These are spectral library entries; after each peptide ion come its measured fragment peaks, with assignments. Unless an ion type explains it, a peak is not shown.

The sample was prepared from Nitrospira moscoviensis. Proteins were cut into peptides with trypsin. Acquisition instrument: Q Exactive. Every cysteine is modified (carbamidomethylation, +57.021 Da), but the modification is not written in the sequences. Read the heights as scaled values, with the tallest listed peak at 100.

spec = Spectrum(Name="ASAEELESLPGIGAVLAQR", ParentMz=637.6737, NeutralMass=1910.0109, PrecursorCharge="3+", peakList={
    141.066: (7, "b2-H2O"),
    143.117: (10, "int GI-CO"),
    155.081: (45, "int PG"),
    157.133: (9, "int LA-CO"),
    158.092: (8, "y1-NH3"),
    159.074: (7, "b2"),
    171.112: (7, "int GI"),
    173.127: (9, "int SL-CO"),
    175.118: (36, "y1"),
    185.127: (10, "int LA"),
    185.164: (27, "int VL-CO"),
    201.085: (17, "int AE"),
    201.122: (26, "int SL"),
    212.101: (17, "b3-H2O"),
    213.159: (16, "int VL"),
    243.133: (14, "int EL"),
    259.090: (14, "int EE"),
    268.163: (11, "int LPG"),
    286.151: (9, "y2-NH3"),
    325.185: (16, "int PGIG"),
    330.128: (16, "int AEE"),
    357.185: (11, "y3-NH3"),
    359.156: (10, "b4"),
    374.214: (30, "y3"),
    487.296: (48, "y4"),
    491.297: (10, "y10²⁺"),
    586.363: (34, "y5"),
    657.402: (27, "y6"),
    714.422: (100, "y7"),
    827.510: (12, "y8"),
    884.527: (25, "y9"),
    981.581: (46, "y10")
})
P(correct): 0.99

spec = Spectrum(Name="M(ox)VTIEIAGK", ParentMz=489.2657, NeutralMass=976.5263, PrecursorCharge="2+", peakList={
    72.081: (53, "imm V"),
    74.060: (22, "imm T"),
    84.045: (13, "imm E-H2O"),
    84.081: (57, "imm K-NH3"),
    86.097: (100, "imm L/I"),
    102.055: (10, "imm E"),
    104.053: (10, "imm M"),
    129.102: (61, "y1-H2O"),
    130.086: (22, "y1-NH3"),
    147.112: (24, "y1"),
    204.133: (10, "y2"),
    219.114: (36, "a2"),
    242.149: (6, "int IAG"),
    247.109: (4, "b2"),
    275.170: (11, "y3"),
    344.179: (7, "int TIE"),
    388.253: (7, "y4"),
    457.261: (6, "int TIEI"),
    517.297: (7, "y5"),
    731.432: (7, "y7")
})
P(correct): 0.98

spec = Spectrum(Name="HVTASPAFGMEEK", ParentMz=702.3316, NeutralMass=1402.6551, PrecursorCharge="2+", peakList={
    102.055: (2, "imm E"),
    104.053: (4, "imm M"),
    110.071: (72, "imm H"),
    120.081: (3, "imm F"),
    129.102: (10, "y1-H2O"),
    130.086: (6, "y1-NH3"),
    147.112: (8, "y1"),
    169.097: (3, "int PA"),
    183.112: (1, "int VT-H2O"),
    189.068: (2, "int GM"),
    201.122: (2, "int VT"),
    209.139: (100, "a2"),
    237.133: (65, "b2"),
    241.081: (1, "int EE-H2O"),
    256.129: (2, "int ASP"),
    258.144: (8, "y2-H2O"),
    259.090: (1, "int EE"),
    261.089: (1, "int ME"),
    316.164: (2, "int PAF"),
    318.110: (1, "int GME"),
    327.167: (1, "int ASPA"),
    338.180: (5, "b3"),
    373.186: (2, "int PAFG"),
    387.187: (7, "y3-H2O"),
    391.206: (2, "b4-H2O"),
    405.197: (3, "y3"),
    409.217: (3, "b4"),
    434.718: (2, "b9²⁺"),
    447.154: (1, "int GMEE"),
    478.237: (3, "b5-H2O"),
    496.246: (5, "b5"),
    504.225: (3, "int PAFGM"),
    536.233: (4, "y4"),
    593.257: (17, "y5"),
    633.266: (3, "int PAFGME"),
    664.335: (3, "b7"),
    740.329: (9, "y6"),
    811.359: (2, "y7"),
    868.414: (4, "b9"),
    890.406: (2, "y8-H2O"),
    908.411: (21, "y8"),
    995.451: (6, "y9"),
    1066.471: (3, "y10"),
    1167.531: (19, "y11"),
    1266.599: (6, "y12")
})
P(correct): 0.99

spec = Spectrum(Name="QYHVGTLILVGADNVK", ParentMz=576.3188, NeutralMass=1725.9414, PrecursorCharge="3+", peakList={
    129.102: (26, "y1-H2O"),
    130.086: (17, "y1-NH3"),
    136.075: (34, "imm Y"),
    147.112: (12, "y1"),
    228.168: (10, "y2-H2O"),
    246.180: (10, "y2"),
    358.134: (19, "int GADN"),
    360.224: (23, "y3"),
    429.193: (32, "b3"),
    528.263: (12, "b4"),
    603.306: (100, "y6"),
    668.319: (16, "b6-H2O"),
    669.310: (12, "b6-NH3"),
    686.327: (14, "b6"),
    702.373: (57, "y7"),
    741.393: (12, "b14²⁺"),
    771.410: (11, "a7"),
    781.392: (19, "b7-H2O"),
    799.407: (49, "b7"),
    815.460: (29, "y8"),
    912.486: (42, "b8")
})
P(correct): 0.99